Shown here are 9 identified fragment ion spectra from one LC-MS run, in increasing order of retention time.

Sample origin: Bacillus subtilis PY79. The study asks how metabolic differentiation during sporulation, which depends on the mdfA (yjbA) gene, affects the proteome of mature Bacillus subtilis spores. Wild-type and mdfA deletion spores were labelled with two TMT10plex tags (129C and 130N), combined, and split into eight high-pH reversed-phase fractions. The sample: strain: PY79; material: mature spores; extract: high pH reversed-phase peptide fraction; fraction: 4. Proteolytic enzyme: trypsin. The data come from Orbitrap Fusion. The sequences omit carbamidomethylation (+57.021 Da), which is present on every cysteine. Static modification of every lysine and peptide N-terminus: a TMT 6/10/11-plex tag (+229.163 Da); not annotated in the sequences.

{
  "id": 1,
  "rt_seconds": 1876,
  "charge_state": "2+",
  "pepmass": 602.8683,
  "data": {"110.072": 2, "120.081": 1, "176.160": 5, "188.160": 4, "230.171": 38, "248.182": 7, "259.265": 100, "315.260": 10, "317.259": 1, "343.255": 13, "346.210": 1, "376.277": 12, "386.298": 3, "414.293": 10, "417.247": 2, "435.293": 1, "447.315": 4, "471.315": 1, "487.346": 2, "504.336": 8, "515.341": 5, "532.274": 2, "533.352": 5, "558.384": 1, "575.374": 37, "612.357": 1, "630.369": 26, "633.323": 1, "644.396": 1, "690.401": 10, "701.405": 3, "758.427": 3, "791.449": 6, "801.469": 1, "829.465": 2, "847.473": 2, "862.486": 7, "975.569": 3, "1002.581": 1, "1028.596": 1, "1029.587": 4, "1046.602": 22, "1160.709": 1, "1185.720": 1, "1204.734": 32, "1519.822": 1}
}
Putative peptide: LATDAGAK
Probability: 0.99
Other contenders: n/a
Theoretical neutral mass: 1203.7229 Da; Precursor mass error: -0.7 ppm; Bond coverage: 7 of 7; Organism: Bacillus subtilis; Measured neutral mass: 1203.722 Da
Labelled peaks:
| m/z | ion |
|---|---|
| 230.171 | intact tag |
| 315.260 | a1 |
| 343.255 | b1 |
| 376.277 | y1 |
| 386.298 | a2 |
| 414.293 | b2 |
| 447.315 | y2 |
| 487.346 | a3 |
| 504.336 | y3 |
| 515.341 | b3 |
| 575.374 | y4 |
| 612.357 | b4-H2O |
| 630.369 | b4 |
| 690.401 | y5 |
| 701.405 | b5 |
| 758.427 | b6 |
| 791.449 | y6 |
| 801.469 | a7 |
| 829.465 | b7 |
| 862.486 | y7 |
| 1204.734 | precursor |

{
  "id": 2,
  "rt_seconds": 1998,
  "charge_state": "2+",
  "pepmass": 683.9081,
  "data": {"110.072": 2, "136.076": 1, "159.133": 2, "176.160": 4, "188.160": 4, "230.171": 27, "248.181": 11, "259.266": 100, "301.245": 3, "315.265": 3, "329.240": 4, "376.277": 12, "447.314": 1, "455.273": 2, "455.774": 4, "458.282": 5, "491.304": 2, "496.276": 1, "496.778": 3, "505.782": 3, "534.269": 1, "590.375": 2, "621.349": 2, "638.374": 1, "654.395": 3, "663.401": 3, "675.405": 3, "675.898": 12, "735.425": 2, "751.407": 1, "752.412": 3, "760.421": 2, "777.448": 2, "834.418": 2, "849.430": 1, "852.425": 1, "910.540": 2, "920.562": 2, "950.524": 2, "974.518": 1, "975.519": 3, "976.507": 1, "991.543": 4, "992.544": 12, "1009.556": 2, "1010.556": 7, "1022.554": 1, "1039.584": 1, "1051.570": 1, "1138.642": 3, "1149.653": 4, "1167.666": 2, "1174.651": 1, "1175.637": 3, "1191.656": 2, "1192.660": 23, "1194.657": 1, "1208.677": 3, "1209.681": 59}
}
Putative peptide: VEYRVDK
Probability: 0.90
Other contenders: n/a
Theoretical neutral mass: 1365.8022 Da; Precursor mass error: -0.4 ppm; Bond coverage: 6 of 6; Organism: Bacillus subtilis; Measured neutral mass: 1365.802 Da
Labelled peaks:
| m/z | ion |
|---|---|
| 136.076 | Imm-Y |
| 230.171 | intact tag |
| 301.245 | a1 |
| 329.240 | b1 |
| 376.277 | y1 |
| 455.273 | y5(2+) |
| 458.282 | b2 |
| 491.304 | y2 |
| 496.276 | b6(2+) |
| 590.375 | y3 |
| 621.349 | b3 |
| 760.421 | b4-NH3 |
| 777.448 | b4 |
| 974.518 | b6-NH3 |
| 991.543 | b6 |

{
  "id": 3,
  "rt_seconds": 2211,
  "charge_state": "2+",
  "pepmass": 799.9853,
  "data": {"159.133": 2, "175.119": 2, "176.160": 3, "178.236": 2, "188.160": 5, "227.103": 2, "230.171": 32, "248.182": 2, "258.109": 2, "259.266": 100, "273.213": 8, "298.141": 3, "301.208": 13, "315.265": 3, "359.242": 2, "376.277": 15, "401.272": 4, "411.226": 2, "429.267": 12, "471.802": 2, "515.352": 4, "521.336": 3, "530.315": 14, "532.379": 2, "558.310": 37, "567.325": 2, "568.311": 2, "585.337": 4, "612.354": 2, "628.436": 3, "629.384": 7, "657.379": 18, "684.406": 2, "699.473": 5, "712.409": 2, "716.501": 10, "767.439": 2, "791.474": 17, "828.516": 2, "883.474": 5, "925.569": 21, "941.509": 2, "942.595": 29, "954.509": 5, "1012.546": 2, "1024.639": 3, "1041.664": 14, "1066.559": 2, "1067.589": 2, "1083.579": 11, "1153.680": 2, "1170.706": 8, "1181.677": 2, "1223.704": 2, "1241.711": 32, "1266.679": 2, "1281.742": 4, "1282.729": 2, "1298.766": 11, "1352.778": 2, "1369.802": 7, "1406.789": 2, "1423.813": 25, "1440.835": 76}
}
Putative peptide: AQEVPEAIRK
Probability: 0.99
Other contenders: n/a
Theoretical neutral mass: 1597.9557 Da; Precursor mass error: +0.2 ppm; Bond coverage: 8 of 9; Organism: Bacillus subtilis; Measured neutral mass: 1597.956 Da
Labelled peaks:
| m/z | ion |
|---|---|
| 227.103 | PE internal |
| 230.171 | intact tag |
| 258.109 | QE internal |
| 273.213 | a1 |
| 298.141 | PEA internal |
| 301.208 | b1 |
| 376.277 | y1 |
| 401.272 | a2 |
| 411.226 | PEAI internal |
| 429.267 | b2 |
| 471.802 | y6(2+) |
| 515.352 | y2-NH3 |
| 521.336 | y7(2+) |
| 530.315 | a3 |
| 532.379 | y2 |
| 558.310 | b3 |
| 567.325 | PEAIR internal |
| 612.354 | b9(2+) |
| 628.436 | y3-NH3 |
| 629.384 | a4 |
| 657.379 | b4 |
| 699.473 | y4-NH3 |
| 716.501 | y4 |
| 791.474 | precursor-NH3(2+) |
| 828.516 | y5-NH3 |
| 883.474 | b6 |
| 925.569 | y6-NH3 |
| 942.595 | y6 |
| 954.509 | b7 |
| 1024.639 | y7-NH3 |
| 1041.664 | y7 |
| 1067.589 | b8 |
| 1153.680 | y8-NH3 |
| 1170.706 | y8 |
| 1223.704 | b9 |
| 1281.742 | y9-NH3 |
| 1298.766 | y9 |

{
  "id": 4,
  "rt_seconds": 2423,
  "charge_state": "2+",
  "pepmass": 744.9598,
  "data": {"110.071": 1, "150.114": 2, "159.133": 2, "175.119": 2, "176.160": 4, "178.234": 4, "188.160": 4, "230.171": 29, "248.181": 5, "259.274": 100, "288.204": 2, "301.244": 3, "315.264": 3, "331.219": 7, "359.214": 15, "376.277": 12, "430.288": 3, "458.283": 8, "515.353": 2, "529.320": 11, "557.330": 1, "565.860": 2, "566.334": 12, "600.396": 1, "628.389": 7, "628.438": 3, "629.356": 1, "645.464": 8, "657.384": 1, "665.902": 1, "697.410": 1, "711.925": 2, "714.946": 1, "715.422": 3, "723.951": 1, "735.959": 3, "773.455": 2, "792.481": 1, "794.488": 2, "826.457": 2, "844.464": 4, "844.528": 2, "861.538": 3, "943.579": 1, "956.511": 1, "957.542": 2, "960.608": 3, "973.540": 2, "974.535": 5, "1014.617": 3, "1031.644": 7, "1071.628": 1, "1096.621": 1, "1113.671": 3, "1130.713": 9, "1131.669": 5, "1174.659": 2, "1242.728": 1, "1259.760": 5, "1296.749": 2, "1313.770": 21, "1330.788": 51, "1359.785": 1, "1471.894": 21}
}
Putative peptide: EVAVSELRK
Probability: 0.99
Other contenders: n/a
Theoretical neutral mass: 1487.9077 Da; Precursor mass error: -1.8 ppm; Bond coverage: 8 of 8; Organism: Bacillus subtilis; Measured neutral mass: 1487.905 Da
Labelled peaks:
| m/z | ion |
|---|---|
| 230.171 | intact tag |
| 331.219 | a1 |
| 359.214 | b1 |
| 376.277 | y1 |
| 430.288 | a2 |
| 458.283 | b2 |
| 515.353 | y2-NH3 |
| 529.320 | b3 |
| 557.330 | b8(2+) |
| 565.860 | y8(2+) |
| 600.396 | a4 |
| 628.389 | b4 |
| 628.438 | y3-NH3 |
| 645.464 | y3 |
| 697.410 | b5-H2O |
| 715.422 | b5 |
| 735.959 | precursor-H2O(2+) |
| 826.457 | b6-H2O |
| 844.464 | b6 |
| 861.538 | y5 |
| 943.579 | y6-NH3 |
| 957.542 | b7 |
| 960.608 | y6 |
| 1014.617 | y7-NH3 |
| 1031.644 | y7 |
| 1096.621 | b8-NH3 |
| 1130.713 | y8 |

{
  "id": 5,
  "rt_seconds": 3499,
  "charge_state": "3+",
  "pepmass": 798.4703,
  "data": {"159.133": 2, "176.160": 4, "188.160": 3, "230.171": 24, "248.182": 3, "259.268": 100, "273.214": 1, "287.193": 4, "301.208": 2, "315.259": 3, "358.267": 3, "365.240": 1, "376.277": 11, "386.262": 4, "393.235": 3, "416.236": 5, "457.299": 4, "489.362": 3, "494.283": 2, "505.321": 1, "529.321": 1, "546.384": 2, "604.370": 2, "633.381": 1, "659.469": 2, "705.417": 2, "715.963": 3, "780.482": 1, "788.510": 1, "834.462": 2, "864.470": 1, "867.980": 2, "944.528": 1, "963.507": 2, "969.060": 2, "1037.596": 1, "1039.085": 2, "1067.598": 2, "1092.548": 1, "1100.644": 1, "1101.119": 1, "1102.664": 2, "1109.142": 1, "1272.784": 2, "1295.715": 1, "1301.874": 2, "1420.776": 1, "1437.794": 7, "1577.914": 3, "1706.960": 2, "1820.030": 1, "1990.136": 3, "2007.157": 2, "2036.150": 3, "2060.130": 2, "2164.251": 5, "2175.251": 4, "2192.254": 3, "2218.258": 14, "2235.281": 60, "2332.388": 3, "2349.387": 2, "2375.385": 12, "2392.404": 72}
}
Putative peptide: GVAFTEEERKELGLK
Probability: 0.90
Other contenders: n/a
Theoretical neutral mass: 2392.3934 Da; Precursor mass error: -1.8 ppm; Bond coverage: 13 of 14; Organism: Bacillus subtilis; Measured neutral mass: 2392.389 Da
Labelled peaks:
| m/z | ion |
|---|---|
| 230.171 | intact tag |
| 287.193 | b1 |
| 358.267 | a2 |
| 376.277 | y1 |
| 386.262 | b2 |
| 457.299 | b3 |
| 489.362 | y2 |
| 546.384 | y3 |
| 604.370 | b4 |
| 659.469 | y4 |
| 705.417 | b5 |
| 715.963 | y8(2+) |
| 780.482 | y9(2+) |
| 788.510 | y5 |
| 834.462 | b6 |
| 867.980 | b11(2+) |
| 944.528 | b13-NH3(2+) |
| 963.507 | b7 |
| 969.060 | y12(2+) |
| 1092.548 | b8 |
| 1301.874 | y7 |
| 1990.136 | y13-H2O |

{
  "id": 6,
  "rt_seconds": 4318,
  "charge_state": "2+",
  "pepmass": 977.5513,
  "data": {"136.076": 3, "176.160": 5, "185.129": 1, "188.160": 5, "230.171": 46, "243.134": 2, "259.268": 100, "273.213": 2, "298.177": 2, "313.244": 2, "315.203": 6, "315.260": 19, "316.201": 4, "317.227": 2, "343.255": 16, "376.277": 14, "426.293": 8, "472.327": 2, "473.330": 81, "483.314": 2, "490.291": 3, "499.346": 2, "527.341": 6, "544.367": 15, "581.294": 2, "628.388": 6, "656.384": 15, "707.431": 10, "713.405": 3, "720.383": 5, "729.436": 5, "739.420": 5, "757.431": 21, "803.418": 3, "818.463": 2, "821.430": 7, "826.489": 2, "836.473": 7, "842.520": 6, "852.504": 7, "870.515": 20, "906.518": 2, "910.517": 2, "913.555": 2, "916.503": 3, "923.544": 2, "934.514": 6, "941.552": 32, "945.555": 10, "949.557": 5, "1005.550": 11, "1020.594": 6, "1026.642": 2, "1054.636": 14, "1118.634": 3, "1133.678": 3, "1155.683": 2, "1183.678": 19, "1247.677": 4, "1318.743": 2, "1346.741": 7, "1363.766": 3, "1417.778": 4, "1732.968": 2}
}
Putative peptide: LM(ox)TETLALEYAPK
Probability: 0.99
Other contenders: n/a
Theoretical neutral mass: 1953.0898 Da; Precursor mass error: -0.9 ppm; Bond coverage: 12 of 12; Organism: Bacillus subtilis; Measured neutral mass: 1953.088 Da
Labelled peaks:
| m/z | ion |
|---|---|
| 136.076 | Imm-Y |
| 230.171 | intact tag |
| 315.260 | a1 |
| 343.255 | b1 |
| 376.277 | y1 |
| 426.293 | b2-CH4SO |
| 473.330 | y2 |
| 490.291 | b2 |
| 527.341 | y3-NH3 |
| 544.367 | y3 |
| 656.384 | b4-CH4SO |
| 707.431 | y4 |
| 720.383 | b4 |
| 757.431 | b5-CH4SO |
| 803.418 | b5-H2O |
| 818.463 | y5-H2O |
| 821.430 | b5 |
| 836.473 | y5 |
| 870.515 | b6-CH4SO |
| 906.518 | a6 |
| 916.503 | b6-H2O |
| 934.514 | b6 |
| 941.552 | b7-CH4SO |
| 945.555 | precursor-CH4SO(2+) |
| 949.557 | y6 |
| 1005.550 | b7 |
| 1020.594 | y7 |
| 1054.636 | b8-CH4SO |
| 1118.634 | b8 |
| 1133.678 | y8 |
| 1183.678 | b9-CH4SO |
| 1247.677 | b9 |
| 1346.741 | y10-NH3 |
| 1363.766 | y10 |
| 1417.778 | b11-CH4SO |

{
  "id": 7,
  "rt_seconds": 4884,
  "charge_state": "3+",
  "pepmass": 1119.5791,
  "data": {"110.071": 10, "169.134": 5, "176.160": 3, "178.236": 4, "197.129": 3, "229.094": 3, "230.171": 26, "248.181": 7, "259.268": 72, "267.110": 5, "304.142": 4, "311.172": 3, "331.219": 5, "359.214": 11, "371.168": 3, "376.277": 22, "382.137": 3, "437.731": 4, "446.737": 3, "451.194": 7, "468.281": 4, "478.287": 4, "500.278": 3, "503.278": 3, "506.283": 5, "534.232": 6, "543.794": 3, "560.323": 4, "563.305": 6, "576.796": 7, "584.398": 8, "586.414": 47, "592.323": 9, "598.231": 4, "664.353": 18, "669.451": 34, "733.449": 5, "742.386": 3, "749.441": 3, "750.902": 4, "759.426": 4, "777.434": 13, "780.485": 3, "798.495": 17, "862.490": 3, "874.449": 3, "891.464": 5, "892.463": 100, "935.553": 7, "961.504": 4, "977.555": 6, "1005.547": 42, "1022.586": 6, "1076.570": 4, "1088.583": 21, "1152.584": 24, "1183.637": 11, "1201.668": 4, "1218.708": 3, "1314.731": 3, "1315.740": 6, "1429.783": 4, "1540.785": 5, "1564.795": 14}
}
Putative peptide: EFGTLDIM(ox)INNAGLENPVPSHEM(ox)PLK
Probability: 0.99
Other contenders: n/a
Theoretical neutral mass: 3355.7198 Da; Precursor mass error: -1.3 ppm; Bond coverage: 16 of 25; Organism: Bacillus subtilis; Measured neutral mass: 3355.715 Da
Labelled peaks:
| m/z | ion |
|---|---|
| 110.071 | Imm-H |
| 169.134 | PV-CO internal |
| 197.129 | PV internal |
| 229.094 | NN internal |
| 230.171 | intact tag |
| 267.110 | HE internal |
| 311.172 | NPV internal |
| 331.219 | a1 |
| 359.214 | b1 |
| 376.277 | y1 |
| 451.194 | PSHE internal |
| 468.281 | y6-CH4SO(2+) |
| 478.287 | a2 |
| 500.278 | y6(2+) |
| 506.283 | b2 |
| 543.794 | y7(2+) |
| 560.323 | y8-CH4SO(2+) |
| 563.305 | b3 |
| 586.414 | y3 |
| 592.323 | y8(2+) |
| 598.231 | PSHEM(ox) internal |
| 664.353 | b4 |
| 669.451 | y4-CH4SO |
| 733.449 | y4 |
| 749.441 | a5 |
| 759.426 | b5-H2O |
| 777.434 | b5 |
| 798.495 | y5-CH4SO |
| 862.490 | y5 |
| 874.449 | b6-H2O |
| 892.463 | b6 |
| 935.553 | y6-CH4SO |
| 977.555 | a7 |
| 1005.547 | b7 |
| 1022.586 | y7-CH4SO |
| 1088.583 | b8-CH4SO |
| 1152.584 | b8 |
| 1183.637 | y8 |
| 1201.668 | b9-CH4SO |
| 1218.708 | y9-CH4SO |
| 1564.795 | b12 |

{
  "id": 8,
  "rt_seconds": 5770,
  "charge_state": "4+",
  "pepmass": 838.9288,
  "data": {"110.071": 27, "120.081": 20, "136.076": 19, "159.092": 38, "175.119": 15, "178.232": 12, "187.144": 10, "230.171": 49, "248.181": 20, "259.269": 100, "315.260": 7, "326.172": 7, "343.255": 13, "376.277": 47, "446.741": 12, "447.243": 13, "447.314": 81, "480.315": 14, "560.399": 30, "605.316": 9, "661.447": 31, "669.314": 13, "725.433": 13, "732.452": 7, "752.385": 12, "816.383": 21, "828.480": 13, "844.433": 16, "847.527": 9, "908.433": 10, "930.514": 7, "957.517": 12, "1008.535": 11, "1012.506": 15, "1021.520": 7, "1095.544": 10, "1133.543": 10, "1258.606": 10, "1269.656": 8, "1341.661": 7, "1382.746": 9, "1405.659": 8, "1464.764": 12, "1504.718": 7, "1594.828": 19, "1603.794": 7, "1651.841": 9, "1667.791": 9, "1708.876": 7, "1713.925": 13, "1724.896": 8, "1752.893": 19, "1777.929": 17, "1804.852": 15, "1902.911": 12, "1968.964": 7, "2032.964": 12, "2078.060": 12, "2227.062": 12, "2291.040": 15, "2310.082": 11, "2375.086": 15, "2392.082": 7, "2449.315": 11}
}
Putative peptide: YM(ox)EFPVTYEVYHVESGDTLWTIAK
Probability: 0.99
Other contenders: n/a
Theoretical neutral mass: 3351.6779 Da; Precursor mass error: +2.4 ppm; Bond coverage: 13 of 23; Organism: Bacillus subtilis; Measured neutral mass: 3351.686 Da
Labelled peaks:
| m/z | ion |
|---|---|
| 110.071 | Imm-H |
| 120.081 | Imm-F |
| 136.076 | Imm-Y |
| 159.092 | Imm-W |
| 230.171 | intact tag |
| 376.277 | y1 |
| 447.314 | y2 |
| 560.399 | y3 |
| 605.316 | b3-CH4SO |
| 661.447 | y4 |
| 669.314 | b3 |
| 752.385 | b4-CH4SO |
| 816.383 | b4 |
| 847.527 | y5 |
| 1012.506 | b6 |
| 1095.544 | b7-H2O |
| 1258.606 | b8-H2O |
| 1341.661 | b9-CH4SO |
| 1405.659 | b9 |
| 1504.718 | b10 |
| 1603.794 | b11-CH4SO |
| 1667.791 | b11 |
| 1804.852 | b12 |
| 1968.964 | b14-CH4SO |
| 2032.964 | b14 |
| 2375.086 | b18-H2O |

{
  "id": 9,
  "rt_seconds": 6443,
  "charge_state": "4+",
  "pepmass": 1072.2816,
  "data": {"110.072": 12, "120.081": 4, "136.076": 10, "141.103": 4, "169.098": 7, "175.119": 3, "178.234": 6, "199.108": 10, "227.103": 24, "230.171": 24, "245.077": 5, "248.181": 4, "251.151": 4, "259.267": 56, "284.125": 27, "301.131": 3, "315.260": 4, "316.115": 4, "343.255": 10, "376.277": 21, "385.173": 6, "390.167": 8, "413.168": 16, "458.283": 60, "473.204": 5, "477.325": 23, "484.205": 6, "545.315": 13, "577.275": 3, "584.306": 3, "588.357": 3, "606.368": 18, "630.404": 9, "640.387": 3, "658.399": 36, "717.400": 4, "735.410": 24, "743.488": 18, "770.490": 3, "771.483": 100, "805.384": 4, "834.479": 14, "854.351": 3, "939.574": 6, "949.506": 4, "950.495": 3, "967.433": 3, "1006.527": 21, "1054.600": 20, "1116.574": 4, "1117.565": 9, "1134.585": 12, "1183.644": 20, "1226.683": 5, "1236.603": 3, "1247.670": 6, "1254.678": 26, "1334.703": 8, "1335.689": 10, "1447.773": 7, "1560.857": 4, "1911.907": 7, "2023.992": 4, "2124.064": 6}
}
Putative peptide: LNSLLPADEAPEYTEGYEGFYHLLSIQGDVEETK
Probability: 0.90
Other contenders: n/a
Theoretical neutral mass: 4285.1360 Da; Precursor mass error: -9.0 ppm; Bond coverage: 12 of 33; Organism: Bacillus subtilis; Measured neutral mass: 4285.097 Da
Labelled peaks:
| m/z | ion |
|---|---|
| 110.072 | Imm-H |
| 120.081 | Imm-F |
| 136.076 | Imm-Y |
| 230.171 | intact tag |
| 284.125 | PAD internal |
| 315.260 | a1 |
| 316.115 | ADE internal |
| 343.255 | b1 |
| 376.277 | y1 |
| 390.167 | PEY internal |
| 413.168 | PADE internal |
| 477.325 | y2 |
| 484.205 | PADEA internal |
| 588.357 | y3-H2O |
| 606.368 | y3 |
| 640.387 | b4-NH3 |
| 717.400 | y4-H2O |
| 735.410 | y4 |
| 834.479 | y5 |
| 949.506 | y6 |
| 1006.527 | y7 |
| 1116.574 | y8-H2O |
| 1117.565 | y8-NH3 |
| 1134.585 | y8 |
| 1247.670 | y9 |
| 1334.703 | y10 |
| 1560.857 | y12 |